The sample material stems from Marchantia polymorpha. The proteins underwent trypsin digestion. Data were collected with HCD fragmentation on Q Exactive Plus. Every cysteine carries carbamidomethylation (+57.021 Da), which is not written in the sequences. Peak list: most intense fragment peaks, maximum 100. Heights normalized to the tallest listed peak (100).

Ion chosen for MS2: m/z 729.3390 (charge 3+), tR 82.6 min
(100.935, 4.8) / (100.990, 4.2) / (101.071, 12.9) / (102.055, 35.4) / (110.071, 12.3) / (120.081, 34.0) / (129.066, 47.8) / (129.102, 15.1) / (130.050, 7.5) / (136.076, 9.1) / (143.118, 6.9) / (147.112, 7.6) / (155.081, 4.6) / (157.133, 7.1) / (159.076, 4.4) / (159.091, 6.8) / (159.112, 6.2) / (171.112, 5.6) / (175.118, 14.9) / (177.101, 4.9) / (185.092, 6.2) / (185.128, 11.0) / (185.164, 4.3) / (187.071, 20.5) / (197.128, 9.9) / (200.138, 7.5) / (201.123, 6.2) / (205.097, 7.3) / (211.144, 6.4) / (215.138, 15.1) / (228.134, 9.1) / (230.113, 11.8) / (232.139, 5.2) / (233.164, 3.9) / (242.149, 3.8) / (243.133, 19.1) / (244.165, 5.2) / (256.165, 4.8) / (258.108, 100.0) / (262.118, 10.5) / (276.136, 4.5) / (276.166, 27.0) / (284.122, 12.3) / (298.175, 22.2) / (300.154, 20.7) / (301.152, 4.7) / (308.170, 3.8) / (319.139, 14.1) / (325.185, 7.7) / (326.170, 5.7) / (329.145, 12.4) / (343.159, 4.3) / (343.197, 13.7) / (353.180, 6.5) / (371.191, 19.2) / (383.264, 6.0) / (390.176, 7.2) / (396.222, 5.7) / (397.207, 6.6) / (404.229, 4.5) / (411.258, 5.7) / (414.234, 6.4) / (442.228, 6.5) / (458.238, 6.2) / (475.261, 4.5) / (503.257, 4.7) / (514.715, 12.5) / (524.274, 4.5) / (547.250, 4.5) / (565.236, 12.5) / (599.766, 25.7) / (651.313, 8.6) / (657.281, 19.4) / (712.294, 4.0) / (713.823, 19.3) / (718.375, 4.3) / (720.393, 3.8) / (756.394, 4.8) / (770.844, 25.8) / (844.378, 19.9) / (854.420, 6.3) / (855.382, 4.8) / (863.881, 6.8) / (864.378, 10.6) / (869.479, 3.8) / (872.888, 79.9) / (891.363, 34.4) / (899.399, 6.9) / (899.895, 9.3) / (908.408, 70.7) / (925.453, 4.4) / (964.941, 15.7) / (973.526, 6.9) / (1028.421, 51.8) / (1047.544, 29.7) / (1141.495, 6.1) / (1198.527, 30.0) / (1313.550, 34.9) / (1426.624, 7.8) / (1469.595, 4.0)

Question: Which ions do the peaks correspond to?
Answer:
  175.118 y1 +R
  276.166 y2 +T
  565.236 y4 +CE
  891.363 y6 +YY
  1028.421 y7 +H
  514.715 y7++
  1141.495 y8 +L
  1198.527 y9 +G
  599.766 y9++
  1313.550 y10 +D
  657.281 y10++
  1426.624 y11 +I
  713.823 y11++
  770.844 y12++ +N
  844.378 y13++ +F
  872.888 y14++ +G
  908.408 y15++ +A
  964.941 y16++ +L
  129.066 b2 +AG
  258.108 b3 +E
  371.191 b4 +L
  442.228 b5 +A
  863.881 y14-H2O++
  864.378 y14-NH3++
  899.399 y15-H2O++
  899.895 y15-NH3++
  353.180 b4-H2O
  101.071 a2
  230.113 a3
  343.197 a4
  414.234 a5
  143.118 int. GL-CO
  157.133 int. LA-CO
  159.076 int. GE-CO
  171.112 int. GL
  177.101 int. GF-CO
  185.128 int. LA
  187.071 int. GE
  200.138 int. NI-CO
  205.097 int. GF
  215.138 int. EL-CO
  228.134 int. NI
  242.149 int. LAG
  243.133 int. EL
  262.118 int. FN
  300.154 int. GEL
  308.170 int. GLH
  319.139 int. GFN
  343.159 int. NID
  390.176 int. AGFN
  102.055 imm. E
  110.071 imm. H
  120.081 imm. F
  136.076 imm. Y

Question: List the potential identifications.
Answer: AGELAGFNIDGLHYYCETR (very high, 99%)

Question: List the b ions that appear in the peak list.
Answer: b2, b3, b4 and b5.

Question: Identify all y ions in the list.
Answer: y1, y2, y4, y6, y7, y8, y9, y10, y11, y12, y13, y14, y15 and y16.